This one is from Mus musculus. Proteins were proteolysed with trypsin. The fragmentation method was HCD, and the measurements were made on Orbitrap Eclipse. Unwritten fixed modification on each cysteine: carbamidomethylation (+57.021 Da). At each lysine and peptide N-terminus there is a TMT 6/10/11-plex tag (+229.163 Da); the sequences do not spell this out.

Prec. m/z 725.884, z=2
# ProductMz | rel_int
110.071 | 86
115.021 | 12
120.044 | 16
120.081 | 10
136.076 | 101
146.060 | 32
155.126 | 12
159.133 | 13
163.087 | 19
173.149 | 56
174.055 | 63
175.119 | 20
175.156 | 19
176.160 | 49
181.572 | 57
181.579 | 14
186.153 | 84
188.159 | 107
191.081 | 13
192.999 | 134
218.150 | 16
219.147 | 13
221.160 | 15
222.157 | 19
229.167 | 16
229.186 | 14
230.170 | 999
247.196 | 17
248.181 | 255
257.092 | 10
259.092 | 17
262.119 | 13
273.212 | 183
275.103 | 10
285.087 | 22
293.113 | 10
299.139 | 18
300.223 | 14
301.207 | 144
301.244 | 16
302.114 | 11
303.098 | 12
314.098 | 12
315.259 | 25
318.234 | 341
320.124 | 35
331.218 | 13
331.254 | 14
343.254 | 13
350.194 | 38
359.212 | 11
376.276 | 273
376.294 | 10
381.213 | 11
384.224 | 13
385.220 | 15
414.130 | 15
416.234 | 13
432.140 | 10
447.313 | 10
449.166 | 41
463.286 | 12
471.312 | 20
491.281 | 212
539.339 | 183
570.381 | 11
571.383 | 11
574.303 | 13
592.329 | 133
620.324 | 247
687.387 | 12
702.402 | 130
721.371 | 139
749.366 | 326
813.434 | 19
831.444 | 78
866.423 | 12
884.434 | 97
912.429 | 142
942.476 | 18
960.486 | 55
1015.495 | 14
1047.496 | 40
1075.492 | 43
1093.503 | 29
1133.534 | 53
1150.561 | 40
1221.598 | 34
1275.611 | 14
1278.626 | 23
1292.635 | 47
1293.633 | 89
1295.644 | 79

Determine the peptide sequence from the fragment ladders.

A neutral mass of 1449.753 Da follows from the precursor at m/z 725.884 with charge 2+.

y ladder, read from the C-terminal end, beginning with water plus a proton (19.018):
y1 376.276: +357.258 = K(+229.16)
y2 539.339: +163.063 = Y
y3 702.402: +163.063 = Y
y4 831.444: +129.042 = E
y5 960.486: +129.042 = E
y6 1150.561: +190.075 = W(+3.99)
Mass difference, last y ion to MH+: 300.20 = A with the terminal +229.16

b ions, from the N-terminus, starting at a proton (1.007):
b1 301.207: +300.200 = A with the terminal +229.16
b2 491.281: +190.074 = W(+3.99)
b3 620.324: +129.043 = E
b4 749.366: +129.042 = E
b5 912.429: +163.063 = Y
b6 1075.492: +163.063 = Y
How far from the last b ion to MH+ minus water? 357.26 = K(+229.16)

The peptide in the match is AW(kyn)EEYYK, at 1449.755 Da by calculation.

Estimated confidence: high
Fragment assignments: {"immonium Y": 136.076, "cleaved tag": 230.170, "a1": 273.212, "b1": 301.207, "y1": 376.276, "internal W(kyn)EE": 449.166, "a2": 463.286, "b2": 491.281, "y2": 539.339, "a3": 592.329, "b3": 620.324, "y3": 702.402, "a4": 721.371, "b4": 749.366, "y4-H2O": 813.434, "y4": 831.444, "a5": 884.434, "b5": 912.429, "y5-H2O": 942.476, "y5": 960.486, "a6": 1047.496, "b6": 1075.492, "y6-NH3": 1133.534, "y6": 1150.561}